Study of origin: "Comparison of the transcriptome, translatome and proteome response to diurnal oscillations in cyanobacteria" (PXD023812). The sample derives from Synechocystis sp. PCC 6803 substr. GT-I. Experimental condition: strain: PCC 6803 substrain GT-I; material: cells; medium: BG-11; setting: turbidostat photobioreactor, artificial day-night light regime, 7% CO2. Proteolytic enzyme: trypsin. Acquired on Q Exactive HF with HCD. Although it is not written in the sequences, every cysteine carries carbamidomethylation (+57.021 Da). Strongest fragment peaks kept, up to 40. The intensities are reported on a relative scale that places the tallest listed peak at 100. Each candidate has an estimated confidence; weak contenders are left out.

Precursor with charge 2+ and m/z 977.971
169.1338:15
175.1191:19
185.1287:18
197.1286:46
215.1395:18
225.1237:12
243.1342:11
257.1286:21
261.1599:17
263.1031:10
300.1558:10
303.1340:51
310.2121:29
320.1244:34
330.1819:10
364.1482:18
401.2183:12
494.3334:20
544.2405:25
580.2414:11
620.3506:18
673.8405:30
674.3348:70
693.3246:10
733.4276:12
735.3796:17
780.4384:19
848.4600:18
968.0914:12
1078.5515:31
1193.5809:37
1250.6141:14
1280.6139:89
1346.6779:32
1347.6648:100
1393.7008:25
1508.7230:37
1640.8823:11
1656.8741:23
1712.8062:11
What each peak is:
175.1191 → y1 +R
620.3506 → y5
735.3796 → y6 +N(deam)
848.4600 → y7 +L
1078.5515 → y9 +TE
1193.5809 → y10 +D
1280.6139 → y11 +S
1393.7008 → y12 +L
1508.7230 → y13 +D
1712.8062 → y15 +GF
243.1342 → b2 +EL
300.1558 → b3 +G
225.1237 → b2-H2O
544.2405 → b5-H2O
215.1395 → a2
320.1244 → internal-GFD
Best hit: ELGFDLSDTELN(deam)NAFIR [very likely, 95%]
Modified residues: deamidation on N12
Explained intensity: 41%
Bond coverage: 11 of 16
Organism: Synechocystis sp.